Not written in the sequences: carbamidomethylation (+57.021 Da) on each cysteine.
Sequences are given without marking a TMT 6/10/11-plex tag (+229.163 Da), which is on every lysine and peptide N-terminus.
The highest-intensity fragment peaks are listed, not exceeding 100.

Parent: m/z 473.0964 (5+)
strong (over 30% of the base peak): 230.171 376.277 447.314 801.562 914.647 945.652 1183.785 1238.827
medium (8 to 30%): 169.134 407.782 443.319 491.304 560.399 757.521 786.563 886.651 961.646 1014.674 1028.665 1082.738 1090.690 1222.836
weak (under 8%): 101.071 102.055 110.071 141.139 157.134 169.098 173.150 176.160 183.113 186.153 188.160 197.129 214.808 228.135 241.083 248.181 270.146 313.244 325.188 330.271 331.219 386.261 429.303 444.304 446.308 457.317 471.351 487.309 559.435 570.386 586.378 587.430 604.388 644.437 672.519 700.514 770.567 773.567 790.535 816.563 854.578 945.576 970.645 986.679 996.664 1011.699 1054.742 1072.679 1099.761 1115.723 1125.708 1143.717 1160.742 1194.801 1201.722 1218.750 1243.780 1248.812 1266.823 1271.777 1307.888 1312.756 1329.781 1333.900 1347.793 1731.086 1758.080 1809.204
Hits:
- KLNVTEQEKIDK | 0.99
Modified residues: only the fixed ones
Elemental formula: C94[13C]16H189N21[15N]4O30
Theoretical neutral mass: 2360.4450 Da
Explained intensity: 26%
Bonds covered: 11 of 11
From protein: Alpha-enolase (ENO1, P06733)
Organism: Homo sapiens
Precursor neutral mass: 2360.446 Da
Labelled peaks:
101.071	imm Q
102.055	imm E
230.171	tag ion
376.277	y1
407.782	b3(2+)
457.317	b4(2+)
491.304	y2
559.435	a1
586.378	y3-H2O
587.430	b1
604.388	y3
672.519	a2
700.514	b2
786.563	a3
961.646	y4
986.679	a5
996.664	b5-H2O
1014.674	b5
1072.679	y5-H2O
1090.690	y5
1115.723	a6
1125.708	b6-H2O
1143.717	b6
1201.722	y6-NH3
1218.750	y6
1243.780	a7
1271.777	b7
1329.781	y7-H2O
1347.793	y7
1758.080	b9

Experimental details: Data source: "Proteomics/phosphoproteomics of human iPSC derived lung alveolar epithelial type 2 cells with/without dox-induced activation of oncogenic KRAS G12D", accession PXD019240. Species of origin: Homo sapiens. Sample conditions: strain: iPSC line with NKX2-1 GFP and SFTPC tdTomato reporters; material: iPSC-derived alveolar epithelial type 2 cells; genotype: doxycycline-inducible KRAS G12D in AAVS1; extract: whole proteome; tmt mix: doxycycline vs vehicle. The peptides result from digestion with trypsin. Instrument for these spectra: Q Exactive HF-X. Processing: isotope clusters collapsed and converted to charge 1; other peaks left as measured.